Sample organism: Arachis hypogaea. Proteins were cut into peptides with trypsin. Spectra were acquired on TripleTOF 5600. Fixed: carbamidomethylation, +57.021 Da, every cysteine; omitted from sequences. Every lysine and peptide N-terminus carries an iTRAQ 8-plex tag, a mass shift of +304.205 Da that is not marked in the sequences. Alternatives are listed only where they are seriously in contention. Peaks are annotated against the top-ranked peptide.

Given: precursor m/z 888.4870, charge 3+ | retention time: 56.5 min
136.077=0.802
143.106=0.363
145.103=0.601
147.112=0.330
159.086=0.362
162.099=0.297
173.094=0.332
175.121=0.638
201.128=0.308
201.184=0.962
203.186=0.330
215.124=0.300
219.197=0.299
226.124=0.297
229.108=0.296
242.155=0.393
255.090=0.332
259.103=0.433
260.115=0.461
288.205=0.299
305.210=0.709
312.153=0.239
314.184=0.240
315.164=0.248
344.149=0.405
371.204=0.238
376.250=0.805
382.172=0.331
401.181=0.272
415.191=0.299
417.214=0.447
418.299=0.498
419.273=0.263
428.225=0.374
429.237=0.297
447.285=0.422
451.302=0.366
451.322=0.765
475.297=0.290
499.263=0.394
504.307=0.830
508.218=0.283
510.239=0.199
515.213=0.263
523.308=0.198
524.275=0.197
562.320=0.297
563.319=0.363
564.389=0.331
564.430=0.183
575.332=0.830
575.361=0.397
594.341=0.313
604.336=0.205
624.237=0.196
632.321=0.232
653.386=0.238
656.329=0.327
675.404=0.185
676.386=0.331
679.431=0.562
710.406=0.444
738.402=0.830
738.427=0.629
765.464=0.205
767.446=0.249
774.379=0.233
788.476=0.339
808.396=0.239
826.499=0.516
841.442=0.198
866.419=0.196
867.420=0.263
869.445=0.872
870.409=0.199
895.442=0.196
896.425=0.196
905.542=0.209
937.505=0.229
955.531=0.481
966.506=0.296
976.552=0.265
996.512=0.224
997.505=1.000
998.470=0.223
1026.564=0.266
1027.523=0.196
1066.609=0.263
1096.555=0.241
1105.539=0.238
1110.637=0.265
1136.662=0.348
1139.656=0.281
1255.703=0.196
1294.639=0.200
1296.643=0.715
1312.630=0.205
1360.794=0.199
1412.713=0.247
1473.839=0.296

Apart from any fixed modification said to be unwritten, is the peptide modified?
No modifications to list.

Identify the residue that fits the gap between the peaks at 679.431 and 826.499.
The distance between the peaks is 147.068, which fits the residue mass of phenylalanine (F), 147.068.

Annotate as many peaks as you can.
451.322 y1 +K, 679.431 y3 +DI, 826.499 y4 +F, 955.531 y5 +E, 1026.564 y6 +A, 1139.656 y7 +L, 376.250 b1 +A, 504.307 b2 +Q, 738.402 b4 +AY, 869.445 b5 +M, 997.505 b6 +Q, 1296.643 b9 +LAD, 136.077 imm. Y, 305.210 whole tag

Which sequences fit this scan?
AQAYMQLADLDLAEFDIK
ID confidence: 99%